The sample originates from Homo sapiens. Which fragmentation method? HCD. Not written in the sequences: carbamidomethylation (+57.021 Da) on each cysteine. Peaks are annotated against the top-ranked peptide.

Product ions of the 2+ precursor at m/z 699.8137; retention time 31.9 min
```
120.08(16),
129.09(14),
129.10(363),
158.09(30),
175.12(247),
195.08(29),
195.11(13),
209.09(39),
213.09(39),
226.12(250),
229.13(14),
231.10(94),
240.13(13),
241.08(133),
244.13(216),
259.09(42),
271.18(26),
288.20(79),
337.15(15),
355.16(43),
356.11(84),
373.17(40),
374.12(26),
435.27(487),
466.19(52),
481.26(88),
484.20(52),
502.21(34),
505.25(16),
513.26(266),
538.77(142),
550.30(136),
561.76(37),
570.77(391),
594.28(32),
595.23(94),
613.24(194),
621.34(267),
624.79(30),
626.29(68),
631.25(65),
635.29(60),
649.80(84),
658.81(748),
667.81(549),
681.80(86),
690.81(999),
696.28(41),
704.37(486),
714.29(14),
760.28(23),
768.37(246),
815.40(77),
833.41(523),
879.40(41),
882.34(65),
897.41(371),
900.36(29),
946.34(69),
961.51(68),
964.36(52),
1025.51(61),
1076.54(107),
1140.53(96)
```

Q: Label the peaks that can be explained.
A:
  175.12 y1 +R
  288.20 y2 +L
  435.27 y3 +F
  550.30 y4 +D
  621.34 y5 +A
  768.37 y6 +M(ox)
  897.41 y7 +E
  1025.51 y8 +K
  513.26 y8 2+
  1140.53 y9 +D
  570.77 y9 2+
  635.29 y10 2+ +E
  259.09 b2 +EE
  374.12 b3 +D
  502.21 b4 +K
  631.25 b5 +E
  964.36 b8 +M(ox)AD
  158.09 y1-NH3
  271.18 y2-NH3
  704.37 y6-CH4SO
  833.41 y7-CH4SO
  879.40 y7-H2O
  961.51 y8-CH4SO
  481.26 y8-CH4SO 2+
  1076.54 y9-CH4SO
  538.77 y9-CH4SO 2+
  561.76 y9-H2O 2+
  626.29 y10-H2O 2+
  241.08 b2-H2O
  356.11 b3-H2O
  484.20 b4-H2O
  613.24 b5-H2O
  714.29 b6-CH4SO
  760.28 b6-H2O
  900.36 b8-CH4SO
  946.34 b8-H2O
  231.10 a2
  667.81 p-CH4SO 2+
  690.81 p-H2O 2+
  244.13 int DK
  355.16 int EDK-H2O
  373.17 int EDK
  120.08 imm F

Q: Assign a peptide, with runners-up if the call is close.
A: EEDKEM(ox)ADFLR
Reliability: confident, 99%
Other contenders: none

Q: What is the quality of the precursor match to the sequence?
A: Expected m/z 699.8139; deviation -0.3 ppm.